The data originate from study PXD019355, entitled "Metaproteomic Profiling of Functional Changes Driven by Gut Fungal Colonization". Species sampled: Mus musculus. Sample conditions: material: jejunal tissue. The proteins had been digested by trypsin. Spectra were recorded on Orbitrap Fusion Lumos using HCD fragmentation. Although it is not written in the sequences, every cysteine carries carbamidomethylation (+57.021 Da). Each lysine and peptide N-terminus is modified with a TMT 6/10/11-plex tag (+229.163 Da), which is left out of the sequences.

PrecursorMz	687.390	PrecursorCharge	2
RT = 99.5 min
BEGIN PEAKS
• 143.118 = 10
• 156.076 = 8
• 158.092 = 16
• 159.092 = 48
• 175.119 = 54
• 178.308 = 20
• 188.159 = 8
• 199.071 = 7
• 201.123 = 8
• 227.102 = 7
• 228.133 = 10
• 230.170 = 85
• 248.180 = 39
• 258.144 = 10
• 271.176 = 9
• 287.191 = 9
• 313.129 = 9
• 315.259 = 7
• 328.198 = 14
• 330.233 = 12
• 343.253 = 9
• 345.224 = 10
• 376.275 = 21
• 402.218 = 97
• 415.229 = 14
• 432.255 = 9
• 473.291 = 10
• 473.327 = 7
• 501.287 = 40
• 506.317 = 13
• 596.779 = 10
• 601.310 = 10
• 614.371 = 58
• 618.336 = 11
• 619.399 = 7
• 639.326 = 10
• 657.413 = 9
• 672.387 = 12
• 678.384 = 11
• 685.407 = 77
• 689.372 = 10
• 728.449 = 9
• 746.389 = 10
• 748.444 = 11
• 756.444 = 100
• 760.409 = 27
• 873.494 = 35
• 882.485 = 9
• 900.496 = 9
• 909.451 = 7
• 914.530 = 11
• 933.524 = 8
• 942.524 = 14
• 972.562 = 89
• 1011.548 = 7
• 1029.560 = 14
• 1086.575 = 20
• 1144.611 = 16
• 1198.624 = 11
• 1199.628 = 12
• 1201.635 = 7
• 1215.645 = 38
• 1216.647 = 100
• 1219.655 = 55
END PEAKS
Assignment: GDVLAAWSGIR
Certainty: very high, 99%
Modifications: only the fixed ones | Monoisotopic mass: 1372.7666 Da | Bonds covered: 10 of 10 | Source protein: Glycerol-3-phosphate dehydrogenase, mitochondrial (Gpd2, Q64521) | Location: 392-402 | Protein's organism: Mus musculus | Precursor neutral mass: 1372.765 Da | Stretches of unproven order: none
Fragment ions:
BEGIN PEAKS
• 143.118 = 10 = none
• 156.076 = 8 = none
• 158.092 = 16 = y1-NH3
• 159.092 = 48 = immonium W
• 175.119 = 54 = y1
• 178.308 = 20 = none
• 188.159 = 8 = none
• 199.071 = 7 = none
• 201.123 = 8 = none
• 227.102 = 7 = none
• 228.133 = 10 = none
• 230.170 = 85 = tag ion
• 248.180 = 39 = none
• 258.144 = 10 = int SGI
• 271.176 = 9 = y2-NH3
• 287.191 = 9 = b1
• 313.129 = 9 = none
• 315.259 = 7 = none
• 328.198 = 14 = y3-NH3
• 330.233 = 12 = none
• 343.253 = 9 = none
• 345.224 = 10 = y3
• 376.275 = 21 = none
• 402.218 = 97 = b2
• 415.229 = 14 = y4-NH3
• 432.255 = 9 = y4
• 473.291 = 10 = a3
• 473.327 = 7 = none
• 501.287 = 40 = b3
• 506.317 = 13 = none
• 596.779 = 10 = none
• 601.310 = 10 = y5-NH3
• 614.371 = 58 = b4
• 618.336 = 11 = y5
• 619.399 = 7 = none
• 639.326 = 10 = none
• 657.413 = 9 = a5
• 672.387 = 12 = none
• 678.384 = 11 = parent-H2O^2
• 685.407 = 77 = b5
• 689.372 = 10 = y6
• 728.449 = 9 = a6
• 746.389 = 10 = none
• 748.444 = 11 = none
• 756.444 = 100 = b6
• 760.409 = 27 = y7
• 873.494 = 35 = y8
• 882.485 = 9 = none
• 900.496 = 9 = none
• 909.451 = 7 = none
• 914.530 = 11 = a7
• 933.524 = 8 = none
• 942.524 = 14 = b7
• 972.562 = 89 = y9
• 1011.548 = 7 = b8-H2O
• 1029.560 = 14 = b8
• 1086.575 = 20 = b9
• 1144.611 = 16 = none
• 1198.624 = 11 = none
• 1199.628 = 12 = none
• 1201.635 = 7 = none
• 1215.645 = 38 = none
• 1216.647 = 100 = none
• 1219.655 = 55 = none
END PEAKS